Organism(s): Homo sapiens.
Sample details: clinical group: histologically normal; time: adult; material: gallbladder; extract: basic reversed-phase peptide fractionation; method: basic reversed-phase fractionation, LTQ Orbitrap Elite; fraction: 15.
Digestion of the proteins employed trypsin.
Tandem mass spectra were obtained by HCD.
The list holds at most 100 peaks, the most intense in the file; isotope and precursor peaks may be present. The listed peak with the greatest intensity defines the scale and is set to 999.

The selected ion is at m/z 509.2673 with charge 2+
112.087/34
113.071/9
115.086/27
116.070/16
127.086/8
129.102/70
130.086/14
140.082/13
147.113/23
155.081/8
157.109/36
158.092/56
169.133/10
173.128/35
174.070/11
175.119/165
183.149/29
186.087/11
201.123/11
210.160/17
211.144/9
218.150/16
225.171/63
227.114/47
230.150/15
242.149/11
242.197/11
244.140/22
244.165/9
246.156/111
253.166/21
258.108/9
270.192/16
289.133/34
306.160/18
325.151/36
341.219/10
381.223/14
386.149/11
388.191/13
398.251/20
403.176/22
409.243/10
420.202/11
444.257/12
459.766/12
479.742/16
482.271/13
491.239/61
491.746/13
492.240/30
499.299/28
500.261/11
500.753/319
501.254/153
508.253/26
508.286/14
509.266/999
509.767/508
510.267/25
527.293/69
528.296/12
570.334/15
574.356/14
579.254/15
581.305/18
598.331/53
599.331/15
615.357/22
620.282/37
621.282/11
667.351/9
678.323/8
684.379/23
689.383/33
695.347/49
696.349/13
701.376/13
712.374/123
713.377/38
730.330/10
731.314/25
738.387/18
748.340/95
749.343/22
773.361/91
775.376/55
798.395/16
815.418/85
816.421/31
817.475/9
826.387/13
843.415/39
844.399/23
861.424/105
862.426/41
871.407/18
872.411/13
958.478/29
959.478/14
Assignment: RLQEANMR
Confidence: confident
Mass error: +1.5 ppm | Intensity explained: 76% | Bond coverage: 7 of 7 | From protein: Rab GTPase-activating protein 1 (RABGAP1, Q9Y3P9) | Species: Homo sapiens | Precursor neutral mass: 1016.520 Da
Peak labels: 112.087: imm(R-NH3), 157.109: y1-H2O, 158.092: y1-NH3, 175.119: y1, 186.087: internal-AN, 242.149: internal-LQ, 242.197: a2, 253.166: b2-NH3, 258.108: internal-QE, 270.192: b2, 289.133: y2-NH3, 306.160: y2, 381.223: b3-NH3, 398.251: b3, 403.176: y3-NH3, 420.202: y3, 491.239: y4, 492.240: y4 13C, 499.299: a4, 500.261: precursor-H2O++, 500.753: precursor-NH3++, 501.254: precursor-NH3++ 13C, 509.266: precursor++, 509.767: precursor++ 13C, 510.267: precursor++ 13C2, 527.293: b4, 528.296: b4 13C, 570.334: a5, 581.305: b5-NH3, 598.331: b5, 599.331: b5 13C, 620.282: y5, 621.282: y5 13C, 684.379: a6, 695.347: b6-NH3, 696.349: b6-NH3 13C, 712.374: b6, 713.377: b6 13C, 730.330: y6-H2O, 731.314: y6-NH3, 748.340: y6, 749.343: y6 13C, 815.418: a7, 816.421: a7 13C, 826.387: b7-NH3, 843.415: b7, 844.399: y7-NH3, 861.424: y7, 862.426: y7 13C